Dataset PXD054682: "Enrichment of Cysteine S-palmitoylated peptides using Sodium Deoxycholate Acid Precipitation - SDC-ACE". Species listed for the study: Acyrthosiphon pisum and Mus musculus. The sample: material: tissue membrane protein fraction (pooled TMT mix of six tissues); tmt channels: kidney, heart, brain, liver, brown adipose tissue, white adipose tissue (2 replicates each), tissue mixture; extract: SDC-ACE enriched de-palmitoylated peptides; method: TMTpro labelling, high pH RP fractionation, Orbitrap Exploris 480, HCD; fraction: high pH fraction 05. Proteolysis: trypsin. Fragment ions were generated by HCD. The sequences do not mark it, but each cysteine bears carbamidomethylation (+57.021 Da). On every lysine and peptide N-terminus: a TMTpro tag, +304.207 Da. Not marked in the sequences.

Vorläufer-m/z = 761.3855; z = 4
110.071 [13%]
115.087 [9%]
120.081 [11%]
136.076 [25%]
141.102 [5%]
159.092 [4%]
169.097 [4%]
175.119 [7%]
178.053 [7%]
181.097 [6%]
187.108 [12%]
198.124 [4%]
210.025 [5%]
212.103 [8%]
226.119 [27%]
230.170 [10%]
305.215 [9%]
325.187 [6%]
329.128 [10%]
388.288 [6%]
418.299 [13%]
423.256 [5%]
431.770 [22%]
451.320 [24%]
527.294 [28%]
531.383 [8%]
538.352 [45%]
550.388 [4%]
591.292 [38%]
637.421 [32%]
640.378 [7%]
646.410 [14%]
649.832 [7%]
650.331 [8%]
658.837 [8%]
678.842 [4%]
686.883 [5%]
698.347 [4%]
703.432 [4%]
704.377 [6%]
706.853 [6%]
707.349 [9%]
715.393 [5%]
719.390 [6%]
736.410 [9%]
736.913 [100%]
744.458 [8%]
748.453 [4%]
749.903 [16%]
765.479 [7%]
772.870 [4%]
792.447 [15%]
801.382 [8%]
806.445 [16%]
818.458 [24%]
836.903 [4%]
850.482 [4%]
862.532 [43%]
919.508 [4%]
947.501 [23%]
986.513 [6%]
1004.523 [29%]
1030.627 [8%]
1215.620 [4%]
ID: LLDGDEGPNTGGMGAYCPAPQVSK
Assignment confidence: 99%
Next best: none close
Elemental formula: C118[13C]14H210N30[15N]4O43S2 | Theoretical neutral mass: 3041.5084 Da | Explained intensity: 52% | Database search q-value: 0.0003 | Source protein: Trifunctional purine biosynthetic protein adenosine-3 (Gart, Q64737) | Position in protein: 221-244 | Neutral mass: 3041.513 Da
Matched peaks: {"imm. Y": 136.08, "internal PA-CO": 141.10, "internal PA": 169.10, "internal VS": 187.11, "internal PQ-CO": 198.12, "internal PN": 212.10, "internal PQ": 226.12, "tag ion": 305.22, "internal PQV": 325.19, "internal CPA": 329.13, "b1": 418.30, "y5-NH3 2+": 423.26, "y5 2+": 431.77, "y1": 451.32, "b2": 531.38, "y2": 538.35, "y3": 637.42, "b3": 646.41, "b4": 703.43, "y4-NH3": 748.45, "y4": 765.48, "b5": 818.46, "y5": 862.53, "a6": 919.51, "b6": 947.50, "b7-H2O": 986.51, "b7": 1004.52, "y7": 1030.63, "b9": 1215.62}